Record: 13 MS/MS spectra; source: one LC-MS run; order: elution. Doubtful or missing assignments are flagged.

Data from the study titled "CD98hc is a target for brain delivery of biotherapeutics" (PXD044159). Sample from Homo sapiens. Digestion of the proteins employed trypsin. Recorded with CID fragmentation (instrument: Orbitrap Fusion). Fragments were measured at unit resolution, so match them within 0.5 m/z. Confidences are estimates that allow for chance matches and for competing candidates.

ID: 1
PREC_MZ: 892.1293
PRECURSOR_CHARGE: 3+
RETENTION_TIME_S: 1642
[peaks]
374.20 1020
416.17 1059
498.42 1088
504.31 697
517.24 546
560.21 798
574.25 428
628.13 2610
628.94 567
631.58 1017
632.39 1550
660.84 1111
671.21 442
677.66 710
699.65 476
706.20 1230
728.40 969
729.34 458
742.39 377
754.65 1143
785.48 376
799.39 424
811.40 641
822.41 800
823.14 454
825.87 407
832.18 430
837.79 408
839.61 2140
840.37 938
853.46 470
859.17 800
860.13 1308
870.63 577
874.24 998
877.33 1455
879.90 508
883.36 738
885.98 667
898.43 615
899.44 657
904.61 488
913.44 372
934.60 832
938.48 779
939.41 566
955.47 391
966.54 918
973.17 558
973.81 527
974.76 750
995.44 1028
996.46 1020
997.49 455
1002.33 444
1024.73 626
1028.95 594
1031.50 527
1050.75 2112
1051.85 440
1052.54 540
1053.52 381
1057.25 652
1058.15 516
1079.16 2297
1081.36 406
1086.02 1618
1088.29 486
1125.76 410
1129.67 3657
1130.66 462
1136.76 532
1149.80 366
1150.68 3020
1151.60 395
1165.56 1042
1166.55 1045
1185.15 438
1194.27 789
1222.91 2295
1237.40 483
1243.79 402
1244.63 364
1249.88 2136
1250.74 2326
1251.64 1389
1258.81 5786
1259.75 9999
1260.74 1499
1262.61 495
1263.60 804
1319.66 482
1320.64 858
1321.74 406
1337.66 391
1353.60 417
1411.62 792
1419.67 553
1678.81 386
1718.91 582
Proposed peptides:
  (tmt)-GETGPAGRP(ox)GEVGPPGPP(ox)GP(ox)AGEK(tmt), low, 55%
  (tmt)-GETGPAGRP(ox)GEVGPP(ox)GPP(ox)GPAGEK(tmt), very low, 10%
  (tmt)-GETGPAGRP(ox)GEVGPP(ox)GPPGP(ox)AGEK(tmt), very low, 10%
Positional isomers that this scan does not fully resolve.
Peak identities (first sequence):
416.17: b2
517.24: b3
574.25: b4
628.13: b11++
671.21: b5
706.20: b13++
728.40: y5-H2O
729.34: y5-H2O iso1
742.39: b6
754.65: b14++
785.48: y6-H2O
799.39: b7
822.41: b16-H2O++
898.43: y7-H2O
899.44: y7-NH3
955.47: b8
995.44: y8-H2O
1052.54: y9-H2O
1057.25: b21++
1086.02: b22++
1125.76: b10
1129.67: y22++
1353.60: b12

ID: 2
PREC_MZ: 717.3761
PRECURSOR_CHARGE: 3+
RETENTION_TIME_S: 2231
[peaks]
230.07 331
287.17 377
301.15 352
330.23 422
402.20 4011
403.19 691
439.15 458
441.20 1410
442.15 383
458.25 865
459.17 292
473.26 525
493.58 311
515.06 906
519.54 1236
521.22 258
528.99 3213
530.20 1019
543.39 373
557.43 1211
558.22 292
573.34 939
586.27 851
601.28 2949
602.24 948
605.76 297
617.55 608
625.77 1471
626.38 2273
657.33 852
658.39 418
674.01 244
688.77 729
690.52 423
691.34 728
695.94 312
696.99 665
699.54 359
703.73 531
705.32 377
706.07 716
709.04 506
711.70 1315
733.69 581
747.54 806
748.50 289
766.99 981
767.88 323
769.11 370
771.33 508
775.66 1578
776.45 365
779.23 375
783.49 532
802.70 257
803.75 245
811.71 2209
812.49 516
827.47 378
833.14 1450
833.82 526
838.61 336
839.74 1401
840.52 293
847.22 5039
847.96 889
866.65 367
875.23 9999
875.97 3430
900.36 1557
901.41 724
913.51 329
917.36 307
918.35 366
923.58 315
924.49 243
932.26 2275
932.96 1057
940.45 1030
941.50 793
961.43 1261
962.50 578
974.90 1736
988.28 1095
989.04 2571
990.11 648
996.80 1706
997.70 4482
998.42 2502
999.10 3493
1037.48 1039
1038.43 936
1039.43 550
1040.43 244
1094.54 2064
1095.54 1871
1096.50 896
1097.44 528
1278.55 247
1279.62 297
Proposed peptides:
  (tmt)-GDAGAP(ox)GERGPP(ox)GLAGAP(ox)GLR, moderate, 75%
Peak identities:
287.17: b1
402.20: b2
403.19: b2 iso1
441.20: y4-NH3
442.15: y4-NH3 iso1
458.25: y4
459.17: y4 iso1
473.26: b3
519.54: y11++
528.99: b9++
557.43: b10++
586.27: y6
601.28: b5
602.24: b5 iso1
605.76: b11++
625.77: y13++
657.33: y7
658.39: y7 iso1
690.52: y14++
711.70: precursor-H2O+++
747.54: b14++
771.33: b7
775.66: y16++
811.71: b16++
827.47: y9
839.74: y18++
847.22: b17++
875.23: y19++
900.36: b8
901.41: b8 iso1
932.96: y20++
940.45: y10
941.50: y10 iso1
1037.48: y11
1094.54: y12

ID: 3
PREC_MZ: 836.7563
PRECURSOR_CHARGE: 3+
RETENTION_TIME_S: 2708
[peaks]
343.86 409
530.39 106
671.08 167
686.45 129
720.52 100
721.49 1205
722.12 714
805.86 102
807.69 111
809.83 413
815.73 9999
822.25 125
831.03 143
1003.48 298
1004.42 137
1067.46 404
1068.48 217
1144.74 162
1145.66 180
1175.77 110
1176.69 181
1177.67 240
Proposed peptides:
  (tmt)-GEQGFM(ox)GN(deam)TGPTGAVGDRGPK(tmt), high, 85%
Mods: a TMT 6/10/11-plex tag on the N-terminus, oxidation on M6, deamidation on N8 and a TMT 6/10/11-plex tag on K21 | Monoisotopic mass: 2507.2480 Da | Mass error: -0.4 ppm | Bond coverage: 2 of 20 | Protein's organism: Homo sapiens
Peak identities:
343.86: y4++
721.49: y13++
1067.46: b8
1068.48: b8 iso1

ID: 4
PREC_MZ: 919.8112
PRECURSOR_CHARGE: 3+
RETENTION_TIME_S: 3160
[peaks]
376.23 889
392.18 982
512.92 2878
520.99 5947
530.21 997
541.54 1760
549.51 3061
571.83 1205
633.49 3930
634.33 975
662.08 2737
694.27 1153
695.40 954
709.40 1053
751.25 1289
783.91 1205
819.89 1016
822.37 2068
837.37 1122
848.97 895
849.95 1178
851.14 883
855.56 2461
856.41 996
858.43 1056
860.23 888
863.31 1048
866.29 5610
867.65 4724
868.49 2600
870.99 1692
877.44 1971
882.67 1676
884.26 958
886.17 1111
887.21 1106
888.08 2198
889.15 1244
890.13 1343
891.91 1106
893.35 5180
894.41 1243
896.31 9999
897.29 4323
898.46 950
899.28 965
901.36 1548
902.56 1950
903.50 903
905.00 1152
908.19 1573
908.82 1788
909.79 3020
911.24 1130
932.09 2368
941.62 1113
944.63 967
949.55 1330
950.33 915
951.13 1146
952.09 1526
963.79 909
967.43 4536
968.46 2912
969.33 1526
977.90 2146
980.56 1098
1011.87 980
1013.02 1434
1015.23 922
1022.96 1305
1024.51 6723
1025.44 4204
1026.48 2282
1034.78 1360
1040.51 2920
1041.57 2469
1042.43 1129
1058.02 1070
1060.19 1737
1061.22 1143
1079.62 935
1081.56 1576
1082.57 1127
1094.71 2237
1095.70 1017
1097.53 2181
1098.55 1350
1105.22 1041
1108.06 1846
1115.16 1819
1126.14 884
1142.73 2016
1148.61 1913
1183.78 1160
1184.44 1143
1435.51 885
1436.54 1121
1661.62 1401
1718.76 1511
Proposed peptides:
  (tmt)-GEGGPP(ox)GVAGPP(ox)GGSGPAGPP(ox)GP(ox)QGVK(tmt), very low, 20%
  (tmt)-GEGGPP(ox)GVAGPP(ox)GGSGPAGP(ox)P(ox)GPQGVK(tmt), very low, 10%
Positional isomers that this scan does not fully resolve.
Peak identities (first sequence):
376.23: y1
520.99: y8++
530.21: b4
549.51: y9++
633.49: y11++
709.40: b15-H2O++
867.65: y17++
896.31: b8 or y18++
967.43: b9
968.46: b9 iso1
1024.51: b10
1025.44: b10 iso1
1040.51: y8
1097.53: y9
1098.55: y9 iso1

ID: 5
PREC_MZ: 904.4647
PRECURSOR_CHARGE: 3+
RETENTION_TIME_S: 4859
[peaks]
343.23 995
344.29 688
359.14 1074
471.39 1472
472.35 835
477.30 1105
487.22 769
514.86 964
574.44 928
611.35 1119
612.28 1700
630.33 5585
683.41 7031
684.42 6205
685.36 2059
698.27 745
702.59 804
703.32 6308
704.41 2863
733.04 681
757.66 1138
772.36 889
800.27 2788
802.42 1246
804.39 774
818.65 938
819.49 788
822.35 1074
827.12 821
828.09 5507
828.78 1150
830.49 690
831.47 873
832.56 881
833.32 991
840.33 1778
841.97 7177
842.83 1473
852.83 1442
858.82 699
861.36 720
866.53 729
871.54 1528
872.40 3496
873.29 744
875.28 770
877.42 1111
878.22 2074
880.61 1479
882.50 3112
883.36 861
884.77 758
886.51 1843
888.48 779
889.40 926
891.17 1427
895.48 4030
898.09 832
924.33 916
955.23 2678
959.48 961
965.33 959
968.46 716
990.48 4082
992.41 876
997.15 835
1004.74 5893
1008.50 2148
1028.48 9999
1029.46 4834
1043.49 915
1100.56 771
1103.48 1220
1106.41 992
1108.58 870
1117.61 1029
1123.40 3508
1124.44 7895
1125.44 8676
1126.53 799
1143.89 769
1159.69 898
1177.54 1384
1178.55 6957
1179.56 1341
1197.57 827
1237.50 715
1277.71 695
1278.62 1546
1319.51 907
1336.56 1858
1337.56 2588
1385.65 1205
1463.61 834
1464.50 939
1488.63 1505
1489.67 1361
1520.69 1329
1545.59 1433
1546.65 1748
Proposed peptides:
  (tmt)-YLSASEYGSSVDGHPEVPETK(tmt) isolated at M+1, very high, 99%
Mods: a TMT 6/10/11-plex tag on the N-terminus and a TMT 6/10/11-plex tag on K21 | Monoisotopic mass: 2709.3539 Da | Bond coverage: 12 of 20 | Protein's organism: Homo sapiens
Peak identities:
359.14: y1-NH3
477.30: y2
514.86: y7++
683.41: y17+++
703.32: y4
704.41: y4 iso1
802.42: y5
841.97: b14++
898.09: precursor-H2O+++
955.23: b16++
1004.74: b17++
1028.48: y7
1029.46: y7 iso1
1043.49: b7
1100.56: b8
1103.48: y19++
1108.58: b19-H2O++
1117.61: b19++
1159.69: y20++
1337.56: y10
1488.63: b12
1489.67: b12 iso1
1545.59: b13

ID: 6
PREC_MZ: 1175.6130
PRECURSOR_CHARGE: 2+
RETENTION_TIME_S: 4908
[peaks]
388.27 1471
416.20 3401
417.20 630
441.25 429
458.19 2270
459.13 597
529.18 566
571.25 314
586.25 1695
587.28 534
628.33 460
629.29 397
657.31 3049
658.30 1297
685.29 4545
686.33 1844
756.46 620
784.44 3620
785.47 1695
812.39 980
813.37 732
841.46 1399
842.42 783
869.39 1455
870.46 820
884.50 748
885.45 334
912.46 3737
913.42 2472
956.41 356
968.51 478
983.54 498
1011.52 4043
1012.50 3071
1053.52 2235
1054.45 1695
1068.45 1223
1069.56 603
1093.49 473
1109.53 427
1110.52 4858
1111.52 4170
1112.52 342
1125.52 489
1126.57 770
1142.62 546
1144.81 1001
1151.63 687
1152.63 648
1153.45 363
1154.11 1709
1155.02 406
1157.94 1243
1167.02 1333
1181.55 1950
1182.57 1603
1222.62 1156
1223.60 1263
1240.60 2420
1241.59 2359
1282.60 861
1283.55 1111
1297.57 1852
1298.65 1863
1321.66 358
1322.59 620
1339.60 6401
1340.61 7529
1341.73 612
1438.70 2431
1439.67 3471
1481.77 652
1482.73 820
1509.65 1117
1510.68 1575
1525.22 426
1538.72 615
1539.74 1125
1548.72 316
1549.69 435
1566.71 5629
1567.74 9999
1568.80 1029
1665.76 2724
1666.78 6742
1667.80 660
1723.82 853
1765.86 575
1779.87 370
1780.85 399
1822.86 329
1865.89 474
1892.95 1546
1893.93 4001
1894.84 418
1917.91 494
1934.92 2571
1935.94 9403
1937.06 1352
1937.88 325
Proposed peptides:
  (tmt)-GEP(ox)GVVGAVGTAGPSGPSGLPGER, high, 90%
Mods: a TMT 6/10/11-plex tag on the N-terminus and oxidation on P3 | Monoisotopic mass: 2349.2127 Da | Mass error: -0.6 ppm | Bond coverage: 18 of 23 | Protein's organism: Homo sapiens
Peak identities:
388.27: a2
416.20: b2
417.20: b2 iso1
441.25: y4-NH3
458.19: y4
459.13: y4 iso1
529.18: b3
571.25: y5
586.25: b4
587.28: b4 iso1
628.33: y6
657.31: a5
685.29: b5
686.33: b5 iso1
756.46: a6
784.44: b6
785.47: b6 iso1
812.39: y8
841.46: b7
842.42: b7 iso1
869.39: y9
870.46: y9 iso1
884.50: a8
912.46: b8
913.42: b8 iso1
956.41: y10
983.54: a9
1011.52: b9
1012.50: b9 iso1
1053.52: y11
1054.45: y11 iso1
1068.45: b10
1069.56: b10 iso1
1093.49: y12-NH3
1110.52: y12
1111.52: y12 iso1
1151.63: b11-H2O
1181.55: y13
1182.57: y13 iso1
1222.62: b12-H2O
1240.60: b12
1241.59: b12 iso1
1282.60: y14
1297.57: b13
1298.65: b13 iso1
1321.66: y15-H2O
1322.59: y15-NH3
1339.60: y15
1438.70: y16
1481.77: b15
1509.65: y17
1538.72: b16
1548.72: y18-H2O
1549.69: y18-NH3
1566.71: y18
1665.76: y19
1779.87: b19
1780.85: b19 iso1
1892.95: b20
1917.91: y22-NH3
1934.92: y22

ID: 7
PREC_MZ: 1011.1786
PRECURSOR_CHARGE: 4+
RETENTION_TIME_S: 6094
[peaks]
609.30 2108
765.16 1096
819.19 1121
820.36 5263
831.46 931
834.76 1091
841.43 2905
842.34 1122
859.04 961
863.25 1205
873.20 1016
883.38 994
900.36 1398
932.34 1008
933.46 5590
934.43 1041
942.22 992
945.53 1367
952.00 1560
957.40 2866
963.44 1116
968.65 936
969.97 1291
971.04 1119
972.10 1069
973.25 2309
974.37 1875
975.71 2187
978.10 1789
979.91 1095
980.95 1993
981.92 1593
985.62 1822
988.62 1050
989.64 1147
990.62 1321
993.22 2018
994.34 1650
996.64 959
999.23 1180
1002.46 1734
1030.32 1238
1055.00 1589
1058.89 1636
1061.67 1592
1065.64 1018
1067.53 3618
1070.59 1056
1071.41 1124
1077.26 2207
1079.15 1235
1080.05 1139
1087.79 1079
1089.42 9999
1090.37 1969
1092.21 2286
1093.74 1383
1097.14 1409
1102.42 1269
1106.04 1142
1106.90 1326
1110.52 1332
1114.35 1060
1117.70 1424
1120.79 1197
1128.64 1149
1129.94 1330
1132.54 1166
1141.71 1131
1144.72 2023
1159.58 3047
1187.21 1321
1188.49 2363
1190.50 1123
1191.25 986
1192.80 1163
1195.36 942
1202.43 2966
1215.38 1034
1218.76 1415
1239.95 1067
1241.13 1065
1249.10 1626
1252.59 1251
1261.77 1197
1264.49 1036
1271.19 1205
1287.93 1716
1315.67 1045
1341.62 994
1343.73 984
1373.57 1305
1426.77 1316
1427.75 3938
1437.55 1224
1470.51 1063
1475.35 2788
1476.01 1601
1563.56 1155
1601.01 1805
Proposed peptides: unknown

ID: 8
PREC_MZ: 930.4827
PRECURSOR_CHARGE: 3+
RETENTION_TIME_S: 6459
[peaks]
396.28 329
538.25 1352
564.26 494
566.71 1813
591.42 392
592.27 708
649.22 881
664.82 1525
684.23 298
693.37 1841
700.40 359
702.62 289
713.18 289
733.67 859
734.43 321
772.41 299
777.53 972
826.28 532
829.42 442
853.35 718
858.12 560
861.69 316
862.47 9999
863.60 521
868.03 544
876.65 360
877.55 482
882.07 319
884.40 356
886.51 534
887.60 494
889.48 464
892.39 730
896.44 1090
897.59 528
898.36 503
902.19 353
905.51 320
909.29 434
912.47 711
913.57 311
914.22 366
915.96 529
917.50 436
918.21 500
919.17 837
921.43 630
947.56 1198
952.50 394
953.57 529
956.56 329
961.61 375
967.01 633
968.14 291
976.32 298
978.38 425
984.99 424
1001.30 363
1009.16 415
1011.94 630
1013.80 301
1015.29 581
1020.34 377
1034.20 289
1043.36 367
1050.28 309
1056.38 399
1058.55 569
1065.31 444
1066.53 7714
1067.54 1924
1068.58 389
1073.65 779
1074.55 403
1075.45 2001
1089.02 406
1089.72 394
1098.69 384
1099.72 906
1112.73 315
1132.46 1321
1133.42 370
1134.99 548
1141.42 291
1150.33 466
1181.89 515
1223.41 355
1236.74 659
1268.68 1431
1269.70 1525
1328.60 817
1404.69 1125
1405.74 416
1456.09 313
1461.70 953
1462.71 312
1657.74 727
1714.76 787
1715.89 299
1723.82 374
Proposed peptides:
  (tmt)-DGLQGPVGLP(ox)GPAGPVGP(ox)P(ox)GEDGDK(tmt), moderate, 70%
Peak identities:
538.25: y8++
566.71: y9++
664.82: y11++
693.37: y12++
700.40: b5
777.53: y14++
829.42: b16++
862.47: y16++
896.44: b7
897.59: b7 iso1
919.17: y17++
947.56: y18++
953.57: b8
1066.53: b9
1067.54: b9 iso1
1075.45: y8
1132.46: y9
1133.42: y9 iso1
1236.74: b11
1328.60: y11
1404.69: b13
1405.74: b13 iso1
1461.70: b14
1462.71: b14 iso1
1657.74: b16
1714.76: b17
1715.89: b17 iso1
1723.82: y16

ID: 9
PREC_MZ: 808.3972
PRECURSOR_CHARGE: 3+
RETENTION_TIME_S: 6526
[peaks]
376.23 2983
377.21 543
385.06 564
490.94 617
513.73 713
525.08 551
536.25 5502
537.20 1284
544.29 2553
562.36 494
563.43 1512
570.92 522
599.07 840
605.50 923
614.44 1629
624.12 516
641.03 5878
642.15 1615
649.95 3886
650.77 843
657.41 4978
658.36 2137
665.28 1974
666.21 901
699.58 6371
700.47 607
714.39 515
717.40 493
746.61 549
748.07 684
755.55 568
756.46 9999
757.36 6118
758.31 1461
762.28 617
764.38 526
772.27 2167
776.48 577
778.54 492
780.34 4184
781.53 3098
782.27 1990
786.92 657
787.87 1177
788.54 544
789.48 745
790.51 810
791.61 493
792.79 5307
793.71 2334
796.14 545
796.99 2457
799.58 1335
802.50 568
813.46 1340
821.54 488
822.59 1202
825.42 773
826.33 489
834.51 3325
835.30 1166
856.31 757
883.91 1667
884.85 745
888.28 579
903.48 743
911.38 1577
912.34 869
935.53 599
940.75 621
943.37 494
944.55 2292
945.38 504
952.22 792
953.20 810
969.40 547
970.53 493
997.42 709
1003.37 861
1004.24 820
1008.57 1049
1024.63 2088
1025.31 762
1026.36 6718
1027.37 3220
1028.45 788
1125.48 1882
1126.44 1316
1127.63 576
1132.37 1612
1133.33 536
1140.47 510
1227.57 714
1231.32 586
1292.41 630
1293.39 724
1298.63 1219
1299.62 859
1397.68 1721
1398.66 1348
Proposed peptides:
  (tmt)-GSGIIVGPDDSAVDMDEC(cam)K(tmt), very high, 99%
Mods: a TMT 6/10/11-plex tag on the N-terminus, carbamidomethylation on C18 and a TMT 6/10/11-plex tag on K19 | Monoisotopic mass: 2422.1762 Da | Mass error: -2.6 ppm | Bond coverage: 13 of 18 | Protein's organism: Homo sapiens
Peak identities:
376.23: y1
377.21: y1 iso1
536.25: y2
537.20: y2 iso1
544.29: b4
563.43: y7++
570.92: b10++
605.50: b11-H2O++
614.44: b11++
641.03: b12-H2O++
649.95: b12++
657.41: b5
658.36: b5 iso1
665.28: y3
666.21: y3 iso1
699.58: b13++
756.46: b6
762.28: y4-H2O
780.34: y4
796.99: y12-H2O++
813.46: b7
822.59: b15++
834.51: y13++
883.91: y14++
911.38: y5
912.34: y5 iso1
944.55: b17++
1024.63: b18++
1026.36: y6
1027.37: y6 iso1
1125.48: y7
1126.44: y7 iso1
1140.47: b10
1227.57: b11
1298.63: b12
1299.62: b12 iso1
1397.68: b13

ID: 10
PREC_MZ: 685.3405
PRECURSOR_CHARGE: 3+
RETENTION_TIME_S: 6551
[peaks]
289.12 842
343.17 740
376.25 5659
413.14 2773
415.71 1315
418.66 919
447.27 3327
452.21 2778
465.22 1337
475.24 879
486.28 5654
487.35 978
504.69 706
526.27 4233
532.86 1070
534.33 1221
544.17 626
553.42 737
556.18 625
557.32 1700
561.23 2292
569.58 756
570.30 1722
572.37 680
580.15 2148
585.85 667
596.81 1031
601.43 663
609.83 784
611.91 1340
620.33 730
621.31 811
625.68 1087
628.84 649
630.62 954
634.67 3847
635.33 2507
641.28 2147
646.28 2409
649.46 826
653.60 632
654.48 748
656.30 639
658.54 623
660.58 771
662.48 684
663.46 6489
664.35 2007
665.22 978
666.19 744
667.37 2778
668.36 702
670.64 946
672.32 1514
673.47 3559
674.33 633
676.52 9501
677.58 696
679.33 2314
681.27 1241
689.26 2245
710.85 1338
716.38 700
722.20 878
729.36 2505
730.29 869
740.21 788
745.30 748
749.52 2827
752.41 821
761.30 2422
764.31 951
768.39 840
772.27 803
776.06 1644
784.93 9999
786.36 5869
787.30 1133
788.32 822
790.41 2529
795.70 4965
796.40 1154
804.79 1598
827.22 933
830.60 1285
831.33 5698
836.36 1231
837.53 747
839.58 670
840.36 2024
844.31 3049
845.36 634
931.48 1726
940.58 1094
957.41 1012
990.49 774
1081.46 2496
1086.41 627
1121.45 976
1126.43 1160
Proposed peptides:
  (tmt)-ASSDVM(ox)LN(deam)GFGGDAPTLR, very high, 98%
Mods: a TMT 6/10/11-plex tag on the N-terminus, oxidation on M6 and deamidation on N8 | Monoisotopic mass: 2052.9989 Da | Mass error: +0.4 ppm | Bond coverage: 12 of 17 | Protein's organism: Homo sapiens
Peak identities:
447.27: a3
475.24: b3
486.28: y4
487.35: y4 iso1
553.42: y11++
557.32: y5
561.23: b9++
609.83: y12++
634.67: b10++
663.46: b11++
672.32: y6
689.26: b5
729.36: y7
730.29: y7 iso1
749.52: b13++
768.39: y8-H2O
784.93: b14++
786.36: y8
787.30: y8 iso1
790.41: y15++
836.36: b6
837.53: b6 iso1
931.48: b7-H2O or b17-H2O++
940.58: b17++
990.49: y10
1121.45: b9

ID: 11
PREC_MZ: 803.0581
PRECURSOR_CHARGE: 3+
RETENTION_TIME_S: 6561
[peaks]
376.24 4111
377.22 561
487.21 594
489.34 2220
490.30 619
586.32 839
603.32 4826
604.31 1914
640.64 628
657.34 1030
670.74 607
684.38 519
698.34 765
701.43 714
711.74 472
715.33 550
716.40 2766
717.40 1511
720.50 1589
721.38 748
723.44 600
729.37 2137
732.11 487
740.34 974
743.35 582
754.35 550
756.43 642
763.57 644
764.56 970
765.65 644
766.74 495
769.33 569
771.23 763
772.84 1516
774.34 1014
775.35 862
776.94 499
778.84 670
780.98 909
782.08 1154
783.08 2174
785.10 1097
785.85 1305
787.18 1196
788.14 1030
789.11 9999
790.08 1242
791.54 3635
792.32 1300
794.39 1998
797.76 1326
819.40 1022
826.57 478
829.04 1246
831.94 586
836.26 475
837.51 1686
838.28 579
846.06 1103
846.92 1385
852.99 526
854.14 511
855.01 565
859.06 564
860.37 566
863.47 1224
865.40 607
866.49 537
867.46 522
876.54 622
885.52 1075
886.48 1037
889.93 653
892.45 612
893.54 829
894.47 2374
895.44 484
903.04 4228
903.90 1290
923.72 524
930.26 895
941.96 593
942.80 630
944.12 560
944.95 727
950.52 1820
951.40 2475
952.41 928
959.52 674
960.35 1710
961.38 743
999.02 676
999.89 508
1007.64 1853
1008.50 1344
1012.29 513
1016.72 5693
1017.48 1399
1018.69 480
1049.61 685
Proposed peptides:
  C(cam)EHDGVMTGANGEVSFINIK(tmt), very high, 99%
Mods: carbamidomethylation on C1 and a TMT 6/10/11-plex tag on K20 | Monoisotopic mass: 2406.1511 Da | Mass error: +0.6 ppm | Bond coverage: 8 of 19 | Protein's organism: Homo sapiens
Peak identities:
376.24: y1
377.22: y1 iso1
489.34: y2
490.30: y2 iso1
586.32: y3-NH3
603.32: y3
604.31: y3 iso1
716.40: y4
717.40: y4 iso1
729.37: b14++
772.84: b15++
863.47: y5
903.04: b17++
930.26: b8
950.52: y6
960.35: b18++
1016.72: b19++
1049.61: y7

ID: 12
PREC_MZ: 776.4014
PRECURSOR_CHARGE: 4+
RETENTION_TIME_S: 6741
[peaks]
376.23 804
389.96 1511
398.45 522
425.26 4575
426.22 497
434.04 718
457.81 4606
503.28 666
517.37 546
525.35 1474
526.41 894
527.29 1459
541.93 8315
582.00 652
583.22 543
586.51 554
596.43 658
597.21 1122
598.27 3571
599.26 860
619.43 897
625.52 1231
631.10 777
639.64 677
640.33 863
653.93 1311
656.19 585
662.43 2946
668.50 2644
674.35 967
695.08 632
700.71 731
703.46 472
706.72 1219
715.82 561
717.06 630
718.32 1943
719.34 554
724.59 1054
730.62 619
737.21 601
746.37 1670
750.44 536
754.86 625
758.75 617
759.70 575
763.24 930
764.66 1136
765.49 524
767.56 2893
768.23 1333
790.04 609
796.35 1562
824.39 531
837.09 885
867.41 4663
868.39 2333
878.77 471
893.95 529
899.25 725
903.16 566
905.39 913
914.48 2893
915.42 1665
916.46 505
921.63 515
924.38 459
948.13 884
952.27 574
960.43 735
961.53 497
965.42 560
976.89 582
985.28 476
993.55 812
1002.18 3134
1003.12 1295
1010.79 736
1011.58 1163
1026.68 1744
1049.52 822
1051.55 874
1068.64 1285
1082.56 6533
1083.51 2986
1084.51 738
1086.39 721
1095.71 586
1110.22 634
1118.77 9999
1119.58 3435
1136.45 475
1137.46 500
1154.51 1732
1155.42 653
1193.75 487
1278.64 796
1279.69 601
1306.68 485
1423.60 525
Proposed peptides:
  (tmt)-PAEAPTAPSPAQTLENSEPAPVSQLQSR, very high, 99%
Mods: a TMT 6/10/11-plex tag on the N-terminus | Monoisotopic mass: 3101.5832 Da | Mass error: -2.2 ppm | Bond coverage: 9 of 27 | Protein's organism: Homo sapiens
Peak identities:
457.81: y8++
503.28: y4
527.29: b3
541.93: y10++
598.27: b4
599.26: b4 iso1
718.32: y6
719.34: y6 iso1
796.35: b6
837.09: b15-H2O++
867.41: b7
868.39: b7 iso1
893.95: b16-H2O++
914.48: y8
915.42: y8 iso1
1002.18: b18-H2O++
1026.68: y19++
1051.55: b9
1082.56: y10
1083.51: y10 iso1
1118.77: y21++
1154.51: y22++

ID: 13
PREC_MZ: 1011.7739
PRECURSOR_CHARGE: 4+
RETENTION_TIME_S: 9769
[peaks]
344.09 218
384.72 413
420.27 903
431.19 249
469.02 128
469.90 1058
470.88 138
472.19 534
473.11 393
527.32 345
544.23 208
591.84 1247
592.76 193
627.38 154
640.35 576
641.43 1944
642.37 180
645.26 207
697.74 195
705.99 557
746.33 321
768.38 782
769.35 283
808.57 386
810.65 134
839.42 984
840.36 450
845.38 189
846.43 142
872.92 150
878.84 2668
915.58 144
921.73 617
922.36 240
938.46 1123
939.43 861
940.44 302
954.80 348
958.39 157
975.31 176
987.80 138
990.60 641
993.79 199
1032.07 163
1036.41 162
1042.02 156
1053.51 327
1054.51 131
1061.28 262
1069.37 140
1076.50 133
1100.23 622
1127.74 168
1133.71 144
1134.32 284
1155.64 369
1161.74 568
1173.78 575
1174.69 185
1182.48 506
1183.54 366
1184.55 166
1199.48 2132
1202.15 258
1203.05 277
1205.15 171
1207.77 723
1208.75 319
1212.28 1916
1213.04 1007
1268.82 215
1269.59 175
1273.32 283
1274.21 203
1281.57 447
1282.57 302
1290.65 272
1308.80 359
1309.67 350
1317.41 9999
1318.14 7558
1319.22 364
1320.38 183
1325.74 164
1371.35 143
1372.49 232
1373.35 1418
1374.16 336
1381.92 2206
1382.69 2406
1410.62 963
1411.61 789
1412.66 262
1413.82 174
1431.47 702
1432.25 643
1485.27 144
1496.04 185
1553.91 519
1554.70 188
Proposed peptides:
  (tmt)-IEPAQAVDEVEPLPEDYYTRPVN(deam)LTEVTTLQQR, low, 50%
  (tmt)-IEPAQAVDEVEPLPEDYYTRPVNLTEVTTLQQR isolated at M+1, very low, 10%
Deamidation and a 13C precursor both add about 1 Da.
Peak identities (first sequence):
420.27: b6++
431.19: y3
469.90: b7++
472.19: b2
544.23: y4
591.84: b9++
640.35: b4
641.43: b10++
645.26: y5
746.33: y6
768.38: b5
769.35: b5 iso1
839.42: b6
840.36: b6 iso1
878.84: y22+++ or y15++
938.46: b7
939.43: b7 iso1
1053.51: b8
1054.51: b8 iso1
1182.48: b9
1183.54: b9 iso1
1212.28: y20++
1273.32: b20++
1281.57: b10
1282.57: b10 iso1
1317.41: y22++
1373.35: y23-H2O++
1381.92: y23++
1410.62: b11
1411.61: b11 iso1
1553.91: y26++